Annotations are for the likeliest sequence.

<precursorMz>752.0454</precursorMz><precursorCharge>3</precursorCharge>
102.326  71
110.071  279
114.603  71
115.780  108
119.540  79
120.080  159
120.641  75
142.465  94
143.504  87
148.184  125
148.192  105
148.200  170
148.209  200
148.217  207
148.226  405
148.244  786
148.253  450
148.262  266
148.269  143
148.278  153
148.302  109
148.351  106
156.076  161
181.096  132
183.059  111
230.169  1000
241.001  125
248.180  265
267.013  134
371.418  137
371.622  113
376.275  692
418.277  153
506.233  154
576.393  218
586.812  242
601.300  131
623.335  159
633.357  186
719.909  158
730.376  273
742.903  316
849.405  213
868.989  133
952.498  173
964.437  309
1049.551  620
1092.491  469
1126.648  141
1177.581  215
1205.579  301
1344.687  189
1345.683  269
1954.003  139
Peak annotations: 230.17 = tag ion; 376.28 = y1; 1049.55 = y7; 1092.49 = b9; 964.44 = b8; 1205.58 = b10; 576.39 = y3; 1177.58 = a10; 849.41 = b7; 952.50 = y6; 506.23 = b4
Peptide: RYADLTEDQLPSC(+57.02)ESLK(+229.16), 99%
Modified residues: carbamidomethylation on C13 and a TMT 6/10/11-plex tag on K17 | Calculated monoisotopic mass: 2253.1150 Da | Matched intensity: 36% | Source protein: Phosphoglycerate mutase (PGAM1, A0ABI7Y6N8) | Residues: 219-235 | Organism: Felis catus | Measured neutral mass: 2253.114 Da | Residues the ladder does not order: R1-D4, L5-E7, S12-E14, S15-L16

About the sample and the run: The origin of the sample is Felis catus. Conditions of this sample: material: kidney cortex. For digestion, trypsin was used. Instrument: Orbitrap Fusion Lumos.